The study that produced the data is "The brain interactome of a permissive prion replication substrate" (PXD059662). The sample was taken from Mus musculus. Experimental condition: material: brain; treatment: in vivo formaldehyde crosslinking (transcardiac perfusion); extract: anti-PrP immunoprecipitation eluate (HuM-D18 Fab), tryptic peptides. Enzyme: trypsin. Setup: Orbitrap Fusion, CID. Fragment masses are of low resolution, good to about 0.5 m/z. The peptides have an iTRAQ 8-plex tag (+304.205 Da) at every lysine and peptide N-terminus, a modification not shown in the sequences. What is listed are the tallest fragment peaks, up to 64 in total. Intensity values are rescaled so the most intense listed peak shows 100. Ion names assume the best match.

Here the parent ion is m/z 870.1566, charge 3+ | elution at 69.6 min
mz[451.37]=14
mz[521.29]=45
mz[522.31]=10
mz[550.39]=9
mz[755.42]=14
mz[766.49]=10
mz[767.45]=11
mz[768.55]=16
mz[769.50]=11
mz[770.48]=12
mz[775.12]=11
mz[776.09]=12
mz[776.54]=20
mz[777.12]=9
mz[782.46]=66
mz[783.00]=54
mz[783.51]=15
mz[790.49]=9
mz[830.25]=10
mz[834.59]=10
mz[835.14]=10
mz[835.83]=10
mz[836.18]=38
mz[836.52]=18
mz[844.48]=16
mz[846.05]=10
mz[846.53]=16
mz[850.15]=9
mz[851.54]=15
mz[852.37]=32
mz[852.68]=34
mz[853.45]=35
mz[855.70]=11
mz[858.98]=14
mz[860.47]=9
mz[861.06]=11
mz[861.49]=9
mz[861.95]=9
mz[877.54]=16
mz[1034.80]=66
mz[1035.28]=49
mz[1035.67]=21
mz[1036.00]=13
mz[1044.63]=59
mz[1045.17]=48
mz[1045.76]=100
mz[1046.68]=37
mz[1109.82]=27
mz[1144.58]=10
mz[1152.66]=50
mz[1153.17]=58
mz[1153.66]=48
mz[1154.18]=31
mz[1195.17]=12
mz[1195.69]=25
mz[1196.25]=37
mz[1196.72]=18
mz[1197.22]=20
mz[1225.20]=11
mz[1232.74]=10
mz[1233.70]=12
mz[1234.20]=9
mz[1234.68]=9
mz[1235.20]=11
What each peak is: 451.37 y1 +K; 550.39 y2 +V; 877.54 y5 +PTE; 1045.76 y7 +PA; 775.12 y9^2+ +AK; 1044.63 y14^2+; 521.29 b2 +SE; 844.48 b5 +PPE; 782.46 b9^2+; 860.47 y5-NH3; 522.31 b2 iso1; 1046.68 y7 iso1
Potential peptides: {"SEPPESEAKPAPTEVK": 0.70}
Observed mass: 2607.448 Da